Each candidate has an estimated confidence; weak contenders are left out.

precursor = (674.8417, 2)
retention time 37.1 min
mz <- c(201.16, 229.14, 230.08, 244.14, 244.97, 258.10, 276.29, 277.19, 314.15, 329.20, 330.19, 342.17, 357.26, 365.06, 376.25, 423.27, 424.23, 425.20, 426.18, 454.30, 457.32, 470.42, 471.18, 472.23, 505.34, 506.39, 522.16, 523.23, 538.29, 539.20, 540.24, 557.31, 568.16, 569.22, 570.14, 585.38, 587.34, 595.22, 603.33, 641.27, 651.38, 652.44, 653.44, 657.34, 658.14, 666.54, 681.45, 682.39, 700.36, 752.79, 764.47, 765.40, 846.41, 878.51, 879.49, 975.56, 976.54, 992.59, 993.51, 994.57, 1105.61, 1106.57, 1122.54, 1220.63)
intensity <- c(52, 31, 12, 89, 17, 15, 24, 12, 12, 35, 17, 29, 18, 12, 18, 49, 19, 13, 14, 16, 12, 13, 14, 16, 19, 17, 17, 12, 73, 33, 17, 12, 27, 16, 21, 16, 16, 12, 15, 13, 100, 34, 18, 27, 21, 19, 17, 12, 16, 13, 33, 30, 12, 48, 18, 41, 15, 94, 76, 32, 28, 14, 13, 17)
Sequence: GADINNILDFEK
Posterior probability: 99%
Formula: C59H93N15O21 | Theoretical neutral mass: 1347.6670 Da | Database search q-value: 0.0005 | Residues the ladder does not order: G1-A2, E11-K12
Peak annotations: 276.29 -> y2; 423.27 -> y3; 538.29 -> y4; 651.38 -> y5; 764.47 -> y6; 878.51 -> y7; 992.59 -> y8; 1105.61 -> y9; 1220.63 -> y10; 244.14 -> b3; 357.26 -> b4; 471.18 -> b5; 585.38 -> b6; 975.56 -> y8-NH3; 454.30 -> b5-NH3; 681.45 -> b7-NH3; 329.20 -> a4; 557.31 -> a6; 424.23 -> y3 iso1; 539.20 -> y4 iso1; 652.44 -> y5 iso1; 879.49 -> y7 iso1; 976.54 -> y8-NH3 iso1; 1106.57 -> y9 iso1

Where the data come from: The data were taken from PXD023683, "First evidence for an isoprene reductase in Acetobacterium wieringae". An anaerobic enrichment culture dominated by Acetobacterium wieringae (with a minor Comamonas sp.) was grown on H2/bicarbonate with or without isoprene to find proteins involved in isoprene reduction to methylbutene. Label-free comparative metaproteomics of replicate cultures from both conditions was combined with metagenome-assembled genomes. Sample details: organism: enrichment culture (Acetobacterium wieringae and Comamonas sp.); material: cells; medium: H2/bicarbonate minimal medium; treatment: no isoprene; time: 10 days. Enzymatic digestion was performed using trypsin. Instrument and fragmentation method: Orbitrap Fusion Lumos, HCD. Low-resolution MS/MS; allow 0.5 m/z on fragment masses.